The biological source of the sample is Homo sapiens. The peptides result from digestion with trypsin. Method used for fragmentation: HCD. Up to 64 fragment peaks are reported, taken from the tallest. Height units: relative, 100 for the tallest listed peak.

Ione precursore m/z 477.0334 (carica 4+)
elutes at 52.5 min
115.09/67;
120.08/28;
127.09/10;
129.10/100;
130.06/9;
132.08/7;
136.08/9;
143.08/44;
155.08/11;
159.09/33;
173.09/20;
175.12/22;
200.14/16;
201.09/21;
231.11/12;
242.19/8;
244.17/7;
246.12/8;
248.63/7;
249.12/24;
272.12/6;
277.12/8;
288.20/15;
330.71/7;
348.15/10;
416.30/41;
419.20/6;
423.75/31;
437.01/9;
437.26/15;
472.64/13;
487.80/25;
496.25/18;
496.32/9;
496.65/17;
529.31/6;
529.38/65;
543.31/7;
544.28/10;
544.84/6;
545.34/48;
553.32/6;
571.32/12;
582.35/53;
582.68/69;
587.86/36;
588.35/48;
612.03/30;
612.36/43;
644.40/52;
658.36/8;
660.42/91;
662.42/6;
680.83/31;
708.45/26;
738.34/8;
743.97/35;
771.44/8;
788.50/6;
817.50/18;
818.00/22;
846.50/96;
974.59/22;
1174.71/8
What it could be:
#1 AAEFAKLSIKWMIKIR - 99%
Modifications: none
Calculated mass: 1904.1070 Da
Error: -1.3 ppm
Source protein: Proton-activated chloride channel (PACC1, Q9H813)
Protein positions: 320-335
Species: Homo sapiens
Observed mass: 1904.104 Da
Order taken from the database: S8-I9
Interpreted peaks: 115.09: a2; 120.08: imm(F); 143.08: b2; 159.09: imm(W); 173.09: internal-AE-CO; 175.12: y1; 200.14: y3-NH3^2+; 201.09: internal-AE; 242.19: internal-KL; 249.12: internal-EF-CO; 272.12: b3; 277.12: internal-EF; 288.20: y2; 330.71: y5^2+; 348.15: internal-AEF; 416.30: y3; 419.20: b4; 423.75: y6^2+; 472.64: y11^3+; 487.80: y7^2+; 496.32: y12^3+; 529.38: y4; 545.34: y13^3+; 587.86: y9^2+; 588.35: y14^3+; 612.03: y15^3+; 612.36: y15^3+ isotope; 644.40: y10^2+; 660.42: y5; 708.45: y11^2+; 743.97: y12^2+; 817.50: y13^2+; 818.00: y13^2+ isotope; 846.50: y6; 974.59: y7; 1174.71: y9